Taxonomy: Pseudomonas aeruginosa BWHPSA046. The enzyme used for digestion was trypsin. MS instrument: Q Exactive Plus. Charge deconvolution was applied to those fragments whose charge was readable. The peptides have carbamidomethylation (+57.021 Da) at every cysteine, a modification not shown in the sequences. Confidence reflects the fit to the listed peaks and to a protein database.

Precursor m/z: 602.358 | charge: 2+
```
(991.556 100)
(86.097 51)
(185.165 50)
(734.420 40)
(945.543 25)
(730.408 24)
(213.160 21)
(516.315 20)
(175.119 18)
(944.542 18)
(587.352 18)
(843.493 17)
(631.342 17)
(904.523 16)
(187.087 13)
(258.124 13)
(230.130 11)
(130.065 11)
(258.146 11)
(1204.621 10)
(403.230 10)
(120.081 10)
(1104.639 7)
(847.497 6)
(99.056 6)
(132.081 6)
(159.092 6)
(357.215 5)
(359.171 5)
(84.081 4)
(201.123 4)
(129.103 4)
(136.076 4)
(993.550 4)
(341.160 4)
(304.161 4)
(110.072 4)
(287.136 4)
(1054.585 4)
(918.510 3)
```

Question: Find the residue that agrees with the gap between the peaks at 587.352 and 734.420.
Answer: The gap comes to 147.068. The residue that fits is phenylalanine (F), residue mass 147.068.

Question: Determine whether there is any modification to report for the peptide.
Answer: No.

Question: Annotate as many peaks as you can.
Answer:
175.119,y1+
304.161,y2+
403.230,y3+
516.315,y4+
587.352,y5+
734.420,y6+
847.497,y7+
904.523,y8+
991.556,y9+
1104.639,y10+
213.160,b2+
357.215,b4+
287.136,y2-NH3+
185.165,a2+
201.123,internal LS
258.146,internal LSG
86.097,L/I immonium
120.081,F immonium

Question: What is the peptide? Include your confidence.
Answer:
1. VLSGLFAIVER, probability 0.99

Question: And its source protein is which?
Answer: oligopeptidase A (ALP65_04096, A0A3M5D280), residues 378 to 388; the same sequence is also encoded elsewhere (other genes: 3).